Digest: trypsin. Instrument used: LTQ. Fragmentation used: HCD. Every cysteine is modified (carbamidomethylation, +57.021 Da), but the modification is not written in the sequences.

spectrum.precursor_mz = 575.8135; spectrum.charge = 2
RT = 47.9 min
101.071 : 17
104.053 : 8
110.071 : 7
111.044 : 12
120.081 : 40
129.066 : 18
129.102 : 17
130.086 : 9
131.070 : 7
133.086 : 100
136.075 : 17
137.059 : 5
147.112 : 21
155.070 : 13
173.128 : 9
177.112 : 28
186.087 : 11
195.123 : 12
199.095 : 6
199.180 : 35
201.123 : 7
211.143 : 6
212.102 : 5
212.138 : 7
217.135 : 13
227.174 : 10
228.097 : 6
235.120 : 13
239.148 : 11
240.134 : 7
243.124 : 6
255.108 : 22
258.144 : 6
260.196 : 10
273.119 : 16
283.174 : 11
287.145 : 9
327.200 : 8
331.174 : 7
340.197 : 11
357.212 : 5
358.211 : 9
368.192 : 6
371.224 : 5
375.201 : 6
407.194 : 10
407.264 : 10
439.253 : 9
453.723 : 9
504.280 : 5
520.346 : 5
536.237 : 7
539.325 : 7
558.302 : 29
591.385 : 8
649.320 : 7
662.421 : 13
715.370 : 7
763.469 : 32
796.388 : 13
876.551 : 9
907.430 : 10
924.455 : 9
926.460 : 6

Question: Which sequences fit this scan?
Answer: LLQFLEMEK
Estimated probability: 99%
Close rivals: none

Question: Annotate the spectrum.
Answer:
101.07 Q immonium
104.05 M immonium
120.08 F immonium
129.10 y1-18
130.09 y1-17
147.11 y1
199.18 a2
227.17 b2
258.14 y2-18
407.19 y3
453.72 y7-18^2+
536.24 y4
649.32 y5
796.39 y6
924.46 y7
Likely also present: AGGSITAALFLK (2+, m/z 574.84): b2 129.07, b3 186.09, y2 260.20, b4 273.12, y3 407.26, y4 520.35, y5 591.39, y6 662.42, y7 763.47, y8 876.55